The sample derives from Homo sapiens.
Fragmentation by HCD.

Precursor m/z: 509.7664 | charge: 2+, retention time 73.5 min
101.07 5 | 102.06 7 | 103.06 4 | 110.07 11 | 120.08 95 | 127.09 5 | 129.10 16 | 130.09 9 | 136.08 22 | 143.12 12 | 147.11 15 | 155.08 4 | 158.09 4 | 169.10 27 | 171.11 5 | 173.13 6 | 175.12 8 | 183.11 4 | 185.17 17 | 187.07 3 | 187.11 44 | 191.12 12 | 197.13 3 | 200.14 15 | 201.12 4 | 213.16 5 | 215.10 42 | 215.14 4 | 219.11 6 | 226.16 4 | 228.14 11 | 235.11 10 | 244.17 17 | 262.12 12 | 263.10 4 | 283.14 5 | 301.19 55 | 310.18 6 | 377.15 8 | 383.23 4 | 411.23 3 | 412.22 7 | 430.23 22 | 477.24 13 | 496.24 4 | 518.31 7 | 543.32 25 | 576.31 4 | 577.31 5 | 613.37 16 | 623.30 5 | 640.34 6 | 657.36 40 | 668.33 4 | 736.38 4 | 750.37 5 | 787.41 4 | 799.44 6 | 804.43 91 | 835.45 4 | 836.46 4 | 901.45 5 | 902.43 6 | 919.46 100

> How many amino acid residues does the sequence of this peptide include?
The peptide has 9 residues.

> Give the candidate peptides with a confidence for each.
1. VDFNLEGPK 0.99

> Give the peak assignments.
{"y1": 147.11, "y2": 244.17, "y3": 301.19, "y4": 430.23, "y5": 543.32, "y6": 657.36, "y7": 804.43, "y8": 919.46, "b2": 215.10, "y1-H2O": 129.10, "y1-NH3": 130.09, "y2-H2O": 226.16, "y4-H2O": 412.22, "y6-NH3": 640.34, "y7-NH3": 787.41, "y8-H2O": 901.45, "y8-NH3": 902.43, "a2": 187.11, "internal GP-CO": 127.09, "internal GP": 155.08, "internal EG": 187.07, "internal NL-CO": 200.14, "internal NL": 228.14, "internal DF-CO": 235.11, "internal FN": 262.12, "internal DF": 263.10, "internal DFN": 377.15, "imm E": 102.06, "imm F": 120.08}

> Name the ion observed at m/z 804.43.
Ion y7 is the peak at m/z 804.43: the last 7 residues (FNLEGPK), charge 1+.

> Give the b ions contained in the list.
b2.

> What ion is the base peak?
m/z 919.46 is y8: the last 8 residues (DFNLEGPK), charge 1+.

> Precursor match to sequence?
Using the theoretical m/z of 509.7638, one obtains an error of +5.0 ppm.